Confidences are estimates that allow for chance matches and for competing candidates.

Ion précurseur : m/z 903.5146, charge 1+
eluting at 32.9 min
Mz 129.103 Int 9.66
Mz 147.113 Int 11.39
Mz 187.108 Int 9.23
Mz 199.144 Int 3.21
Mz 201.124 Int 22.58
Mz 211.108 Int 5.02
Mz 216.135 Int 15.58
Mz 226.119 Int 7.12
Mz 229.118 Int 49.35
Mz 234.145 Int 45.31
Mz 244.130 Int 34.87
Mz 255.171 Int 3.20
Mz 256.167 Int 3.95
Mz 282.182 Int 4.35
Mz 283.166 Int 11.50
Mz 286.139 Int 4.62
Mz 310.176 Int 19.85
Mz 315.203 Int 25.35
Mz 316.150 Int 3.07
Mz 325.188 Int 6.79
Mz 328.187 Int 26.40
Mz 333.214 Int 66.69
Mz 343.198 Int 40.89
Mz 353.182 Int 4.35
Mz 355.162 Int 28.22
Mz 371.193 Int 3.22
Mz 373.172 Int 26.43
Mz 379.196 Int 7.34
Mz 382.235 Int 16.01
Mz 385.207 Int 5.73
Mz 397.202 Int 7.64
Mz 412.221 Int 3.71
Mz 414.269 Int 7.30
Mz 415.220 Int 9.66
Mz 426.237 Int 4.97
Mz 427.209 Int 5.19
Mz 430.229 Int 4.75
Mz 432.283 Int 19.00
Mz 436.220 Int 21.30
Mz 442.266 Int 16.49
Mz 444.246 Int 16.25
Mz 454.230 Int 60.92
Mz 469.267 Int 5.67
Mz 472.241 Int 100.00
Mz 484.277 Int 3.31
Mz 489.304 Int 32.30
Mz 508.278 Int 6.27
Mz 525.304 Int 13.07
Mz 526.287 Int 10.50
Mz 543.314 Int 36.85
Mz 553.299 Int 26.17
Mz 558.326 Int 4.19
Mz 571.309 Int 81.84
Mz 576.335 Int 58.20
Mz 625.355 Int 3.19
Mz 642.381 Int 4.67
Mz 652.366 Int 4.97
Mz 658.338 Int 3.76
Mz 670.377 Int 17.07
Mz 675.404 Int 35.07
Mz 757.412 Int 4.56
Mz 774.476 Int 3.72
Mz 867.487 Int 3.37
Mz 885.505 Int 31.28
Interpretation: EVVSGVVSK (0.99)
Theoretical neutral mass: 902.5073 Da
Matched intensity: 78%
Protein match: Cytoskeleton-associated protein 5 (CKAP5, Q14008)
Species: Homo sapiens
Measured neutral mass: 902.507 Da
Residues the ladder does not order: none
What each peak is:
472.241,b5
571.309,b6
333.214,y3
454.230,b5-H2O
576.335,y6
229.118,b2
234.145,y2
343.198,VVSG internal
543.314,a6
675.404,y7
244.130,VSG internal
489.304,y5
885.505,p-H2O
328.187,b3
553.299,b6-H2O
315.203,y3-H2O
201.124,a2
432.283,y4
670.377,b7
444.246,a5
216.135,y2-H2O
147.113,y1
129.103,y1-H2O
415.220,b4
187.108,VS internal
414.269,y4-H2O
226.119,VSG-H2O internal
652.366,b7-H2O
642.381,a7
757.412,b8
558.326,y6-H2O
256.167,GVV internal
774.476,y8
199.144,VV internal

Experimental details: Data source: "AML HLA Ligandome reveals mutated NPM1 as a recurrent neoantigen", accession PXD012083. Sample: Homo sapiens. Sample conditions: clinical group: acute myeloid leukemia; extract: HLA-bound peptides (immunoprecipitation). Protease digestion: not performed. The technique used to fragment the peptides was HCD.